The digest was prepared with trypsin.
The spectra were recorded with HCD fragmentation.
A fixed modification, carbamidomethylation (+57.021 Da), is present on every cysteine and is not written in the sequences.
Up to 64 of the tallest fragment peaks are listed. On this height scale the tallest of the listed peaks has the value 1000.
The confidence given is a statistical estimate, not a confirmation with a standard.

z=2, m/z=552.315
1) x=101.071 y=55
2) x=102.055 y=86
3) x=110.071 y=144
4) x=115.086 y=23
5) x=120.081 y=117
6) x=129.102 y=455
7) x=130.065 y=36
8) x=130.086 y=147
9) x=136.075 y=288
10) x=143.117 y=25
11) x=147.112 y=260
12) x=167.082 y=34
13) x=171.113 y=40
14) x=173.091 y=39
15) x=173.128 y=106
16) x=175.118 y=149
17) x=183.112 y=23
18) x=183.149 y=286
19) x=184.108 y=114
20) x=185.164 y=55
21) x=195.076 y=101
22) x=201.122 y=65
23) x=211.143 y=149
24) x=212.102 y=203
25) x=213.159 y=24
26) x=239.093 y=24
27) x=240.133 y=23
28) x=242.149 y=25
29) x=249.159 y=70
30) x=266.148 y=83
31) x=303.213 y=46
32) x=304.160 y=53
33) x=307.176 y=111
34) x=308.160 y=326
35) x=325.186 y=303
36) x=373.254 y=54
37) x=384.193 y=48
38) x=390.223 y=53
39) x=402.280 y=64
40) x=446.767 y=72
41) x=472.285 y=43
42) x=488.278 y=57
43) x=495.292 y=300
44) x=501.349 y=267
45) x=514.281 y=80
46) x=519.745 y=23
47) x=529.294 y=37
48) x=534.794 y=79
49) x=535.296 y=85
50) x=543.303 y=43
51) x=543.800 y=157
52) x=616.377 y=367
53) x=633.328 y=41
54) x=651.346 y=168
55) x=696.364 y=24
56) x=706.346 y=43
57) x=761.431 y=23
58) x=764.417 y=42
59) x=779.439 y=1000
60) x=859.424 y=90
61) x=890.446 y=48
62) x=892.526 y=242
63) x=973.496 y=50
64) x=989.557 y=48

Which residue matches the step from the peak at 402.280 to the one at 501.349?
gap=99.069; residue=valine (V); residue mass=99.068

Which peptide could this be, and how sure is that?
NPIYDVVRK
Chance of being right: 99%

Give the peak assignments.
147.11 (y(1)+ +K), 303.21 (y(2)+ +R), 402.28 (y(3)+ +V), 501.35 (y(4)+ +V), 616.38 (y(5)+ +D), 779.44 (y(6)+ +Y), 390.22 (y(6)++), 892.53 (y(7)+ +I), 446.77 (y(7)++), 495.29 (y(8)++ +P), 212.10 (b(2)+ +NP), 325.19 (b(3)+ +I), 129.10 (y(1)-H2O+), 130.09 (y(1)-NH3+), 761.43 (y(6)-H2O+), 195.08 (b(2)-NH3+), 307.18 (b(3)-H2O+), 308.16 (b(3)-NH3+), 184.11 (a(2)+), 543.30 (parent-H2O++), 543.80 (parent-NH3++), 183.15 (internal PI-CO), 211.14 (internal PI), 136.08 (imm. Y)

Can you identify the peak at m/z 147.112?
m/z: 147.112 | Ion: y(1)+ | Description: the last residue (K), charge 1+

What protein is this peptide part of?
Regulator of G-protein signaling 22 (RGS22, Q8NE09), residues 79 to 87.